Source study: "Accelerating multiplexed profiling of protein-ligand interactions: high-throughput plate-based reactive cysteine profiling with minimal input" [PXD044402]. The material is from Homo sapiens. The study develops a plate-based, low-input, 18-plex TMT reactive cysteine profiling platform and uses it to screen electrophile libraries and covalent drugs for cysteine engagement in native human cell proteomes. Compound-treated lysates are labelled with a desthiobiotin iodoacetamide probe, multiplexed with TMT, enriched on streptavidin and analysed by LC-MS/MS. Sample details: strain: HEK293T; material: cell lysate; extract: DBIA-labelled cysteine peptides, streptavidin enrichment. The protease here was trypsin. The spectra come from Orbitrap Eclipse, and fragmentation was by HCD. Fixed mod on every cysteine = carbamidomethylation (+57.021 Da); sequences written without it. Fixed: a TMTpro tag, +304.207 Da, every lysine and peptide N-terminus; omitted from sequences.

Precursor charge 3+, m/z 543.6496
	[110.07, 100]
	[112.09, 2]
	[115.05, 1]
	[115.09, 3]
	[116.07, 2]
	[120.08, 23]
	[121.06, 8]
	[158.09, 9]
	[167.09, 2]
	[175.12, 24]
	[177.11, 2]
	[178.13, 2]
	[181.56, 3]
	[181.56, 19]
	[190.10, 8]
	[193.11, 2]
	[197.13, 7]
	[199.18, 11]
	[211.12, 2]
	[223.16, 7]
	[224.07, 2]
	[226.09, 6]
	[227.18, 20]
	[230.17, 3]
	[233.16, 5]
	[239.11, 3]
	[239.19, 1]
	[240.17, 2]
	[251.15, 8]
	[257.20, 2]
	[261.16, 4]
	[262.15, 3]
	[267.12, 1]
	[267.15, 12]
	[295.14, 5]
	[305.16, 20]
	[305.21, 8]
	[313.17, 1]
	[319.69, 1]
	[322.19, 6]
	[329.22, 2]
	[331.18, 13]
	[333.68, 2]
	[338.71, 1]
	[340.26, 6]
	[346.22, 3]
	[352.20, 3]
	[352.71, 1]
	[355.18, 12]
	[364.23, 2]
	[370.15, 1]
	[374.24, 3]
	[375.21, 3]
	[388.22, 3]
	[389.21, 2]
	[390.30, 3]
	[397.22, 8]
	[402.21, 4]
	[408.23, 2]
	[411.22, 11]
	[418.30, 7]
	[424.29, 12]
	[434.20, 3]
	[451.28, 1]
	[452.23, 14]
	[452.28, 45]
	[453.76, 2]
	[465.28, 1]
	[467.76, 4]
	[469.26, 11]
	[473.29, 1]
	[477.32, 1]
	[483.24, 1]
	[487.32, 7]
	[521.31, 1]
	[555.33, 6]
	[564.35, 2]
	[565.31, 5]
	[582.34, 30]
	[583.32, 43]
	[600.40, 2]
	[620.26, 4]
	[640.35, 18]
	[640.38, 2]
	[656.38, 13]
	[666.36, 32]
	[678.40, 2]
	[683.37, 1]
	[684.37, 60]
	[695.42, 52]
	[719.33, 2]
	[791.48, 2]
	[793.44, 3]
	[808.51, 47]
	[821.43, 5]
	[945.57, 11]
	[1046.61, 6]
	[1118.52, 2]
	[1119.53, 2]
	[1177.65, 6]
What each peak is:
Imm-H	110.07
b3	684.37
y5	695.42
y6	808.51
b1	452.28
b2	583.32
b3-H2O	666.36
y4	582.34
y1	175.12
Imm-F	120.08
y2-NH3	305.16
int(LI)	227.18
y3-NH3	452.23
a3	656.38
a1	424.29
int(FF-CO)	267.15
b4 2+	411.22
y3	469.26
y7	945.57
int(LI-CO)	199.18
y1-NH3	158.09
whole tag	305.21
int(HL)	251.15
int(HL-CO)	223.16
y8	1046.61
y2	322.19
a2	555.33
y9	1177.65
int(LIL)	340.26
int(LF-CO)	233.16
b2-H2O	565.31
int(FF)	295.14
b4	821.43
int(LF)	261.16
b5 2+	467.76
b4-H2O 2+	402.21
int(ILF)	374.24
a4	793.44
int(THL)	352.20
int(TH)	239.11
int(TH-CO)	211.12
Imm-R-NH3	112.09
int(LFF)	408.23
int(HLI)	364.23
y5-NH3	678.40
y6-NH3	791.48
int(MTH)	370.15
int(THLI)	465.28
y7 2+	473.29
int(HLIL)	477.32
int(MTHL)	483.24
int(ILFF)	521.31
Sequence: FMTHLILFFR (prob. 99%)
Theoretical neutral mass: 1627.9233 Da; Share of listed intensity explained: 79%; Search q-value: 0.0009; Protein match: Nuclear pore complex protein Nup107 (NUP107, P57740); Location: 549-558; Taxon: Homo sapiens; Residues whose order the peaks leave open: none